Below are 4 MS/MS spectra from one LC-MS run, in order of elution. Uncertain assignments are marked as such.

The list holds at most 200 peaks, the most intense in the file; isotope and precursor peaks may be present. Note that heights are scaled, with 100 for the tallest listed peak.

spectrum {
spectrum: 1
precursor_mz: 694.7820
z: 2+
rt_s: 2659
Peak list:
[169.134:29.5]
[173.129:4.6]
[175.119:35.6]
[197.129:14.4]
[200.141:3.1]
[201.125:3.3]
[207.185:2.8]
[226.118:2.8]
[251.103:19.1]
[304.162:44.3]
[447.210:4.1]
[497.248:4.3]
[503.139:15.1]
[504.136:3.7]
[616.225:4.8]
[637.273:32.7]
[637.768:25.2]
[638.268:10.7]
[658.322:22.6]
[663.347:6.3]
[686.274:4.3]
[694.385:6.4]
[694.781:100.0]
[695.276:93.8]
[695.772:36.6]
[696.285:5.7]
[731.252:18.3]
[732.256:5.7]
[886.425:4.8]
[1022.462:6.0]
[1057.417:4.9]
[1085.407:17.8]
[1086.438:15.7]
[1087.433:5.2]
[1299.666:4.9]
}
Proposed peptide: DYSDIDGAPEER + a sodium ion in place of a proton (+21.982 Da) (site open)
Est. probability: 0.40
Peaks accounted for:
| m/z | ion |
|---|---|
| 175.119 | y1+ |
| 226.118 | int. GAP |
| 251.103 | int. YS |
| 304.162 | y2+ |
| 503.139 | b4+ |
| 616.225 | b5+ |
| 658.322 | y6+ |
| 686.274 | p-NH3++ |
| 694.781 | p++ |
| 731.252 | b6+ |
| 732.256 | b6+ isotope |
| 886.425 | y8+ |
| 1057.417 | a10+ |
| 1085.407 | b10+ |

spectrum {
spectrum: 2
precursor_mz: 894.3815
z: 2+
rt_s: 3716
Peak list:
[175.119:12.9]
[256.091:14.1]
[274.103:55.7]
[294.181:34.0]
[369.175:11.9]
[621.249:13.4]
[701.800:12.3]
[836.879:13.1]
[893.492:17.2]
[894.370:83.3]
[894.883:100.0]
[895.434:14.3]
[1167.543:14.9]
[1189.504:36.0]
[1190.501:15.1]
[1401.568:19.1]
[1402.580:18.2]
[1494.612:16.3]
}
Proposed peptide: DGTLPDPTSTDNEEFK with a sodium ion in place of a proton (+21.982 Da) (unlocalised)
Est. probability: 0.40
Peaks accounted for:
| m/z | ion |
|---|---|
| 256.091 | b3-H2O+ |
| 274.103 | b3+ |
| 294.181 | y2+ |
| 369.175 | b4-H2O+ |
| 836.879 | y15++ |
| 1189.504 | y10+ |
| 1190.501 | y10+ isotope |
| 1401.568 | y12+ |
| 1402.580 | y12+ isotope |
| 1494.612 | b14+ |

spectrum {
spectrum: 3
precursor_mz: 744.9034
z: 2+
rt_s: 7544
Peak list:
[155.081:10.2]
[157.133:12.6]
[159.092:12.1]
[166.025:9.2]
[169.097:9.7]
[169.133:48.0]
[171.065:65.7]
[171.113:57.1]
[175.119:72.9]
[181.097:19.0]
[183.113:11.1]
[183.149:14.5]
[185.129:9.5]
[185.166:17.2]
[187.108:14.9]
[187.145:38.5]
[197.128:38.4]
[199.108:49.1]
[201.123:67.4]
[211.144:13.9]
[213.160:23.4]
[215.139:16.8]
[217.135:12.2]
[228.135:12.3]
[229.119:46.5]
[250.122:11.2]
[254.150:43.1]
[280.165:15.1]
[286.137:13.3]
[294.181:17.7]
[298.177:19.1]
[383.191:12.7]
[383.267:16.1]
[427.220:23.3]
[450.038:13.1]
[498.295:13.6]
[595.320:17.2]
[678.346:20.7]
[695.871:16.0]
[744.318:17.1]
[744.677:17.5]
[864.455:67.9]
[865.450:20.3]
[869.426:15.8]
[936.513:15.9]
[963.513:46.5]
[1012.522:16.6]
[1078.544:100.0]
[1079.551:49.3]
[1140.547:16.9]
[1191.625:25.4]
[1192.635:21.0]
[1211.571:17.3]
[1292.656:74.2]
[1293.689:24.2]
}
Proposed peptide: VPTIDVSVVDLTCK
Est. probability: 0.99
Cleavages seen: 7 of 13
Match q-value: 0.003
Order not fixed by the main ion series: V1-P2, S7-V8, V9-T12, C13-K14
Peaks accounted for:
| m/z | ion |
|---|---|
| 169.133 | a2+ |
| 197.128 | b2+ |
| 250.122 | y2+ |
| 280.165 | b3-H2O+ |
| 298.177 | b3+ |
| 427.220 | int. PTID |
| 678.346 | y6+ |
| 864.455 | y8+ |
| 963.513 | y9+ |
| 1078.544 | y10+ |
| 1079.551 | y10+ isotope |
| 1191.625 | y11+ |
| 1192.635 | y11+ isotope |
| 1292.656 | y12+ |

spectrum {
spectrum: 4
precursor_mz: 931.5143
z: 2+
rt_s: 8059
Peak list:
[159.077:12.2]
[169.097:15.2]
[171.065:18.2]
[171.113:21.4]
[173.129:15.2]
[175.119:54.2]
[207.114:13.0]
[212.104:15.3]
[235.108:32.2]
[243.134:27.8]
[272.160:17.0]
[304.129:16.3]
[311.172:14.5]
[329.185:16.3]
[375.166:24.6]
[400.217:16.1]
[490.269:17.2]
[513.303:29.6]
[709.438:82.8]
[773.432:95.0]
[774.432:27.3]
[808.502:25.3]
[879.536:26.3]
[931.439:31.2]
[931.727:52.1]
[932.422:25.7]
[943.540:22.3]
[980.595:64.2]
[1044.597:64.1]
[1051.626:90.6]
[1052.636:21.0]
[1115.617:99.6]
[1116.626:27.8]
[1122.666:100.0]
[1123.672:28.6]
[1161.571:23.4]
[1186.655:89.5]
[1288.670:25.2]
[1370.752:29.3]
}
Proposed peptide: YAVASALAATAVPALVM(ox)AR
Est. probability: 0.35
Peaks accounted for:
| m/z | ion |
|---|---|
| 159.077 | int. AS |
| 169.097 | int. PA |
| 171.113 | int. AV |
| 175.119 | y1+ |
| 207.114 | a2+ |
| 235.108 | b2+ |
| 272.160 | int. SAL |
| 709.438 | y7-CH4SO+ |
| 773.432 | y7+ |
| 774.432 | y7+ isotope |
| 808.502 | y8-CH4SO+ |
| 879.536 | y9-CH4SO+ |
| 943.540 | y9+ |
| 980.595 | y10-CH4SO+ |
| 1044.597 | y10+ |
| 1051.626 | y11-CH4SO+ |
| 1052.636 | y11-CH4SO+ isotope |
| 1115.617 | y11+ |
| 1116.626 | y11+ isotope |
| 1122.666 | y12-CH4SO+ |
| 1123.672 | y12-CH4SO+ isotope |
| 1186.655 | b13+ |
| 1370.752 | b15+ |

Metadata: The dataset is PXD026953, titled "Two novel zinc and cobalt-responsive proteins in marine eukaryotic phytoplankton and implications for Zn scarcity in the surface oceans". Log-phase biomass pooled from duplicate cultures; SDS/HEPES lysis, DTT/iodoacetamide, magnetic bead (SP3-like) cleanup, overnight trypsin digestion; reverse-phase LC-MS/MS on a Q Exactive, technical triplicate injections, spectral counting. Conditions of this sample: organism: Thalassiosira pseudonana; strain: CCMP1335; material: whole cells; treatment: cobalt added (no zinc); time: log phase; medium: EDTA-buffered trace metal seawater medium. Proteolysis was carried out with trypsin. Acquired on Q Exactive.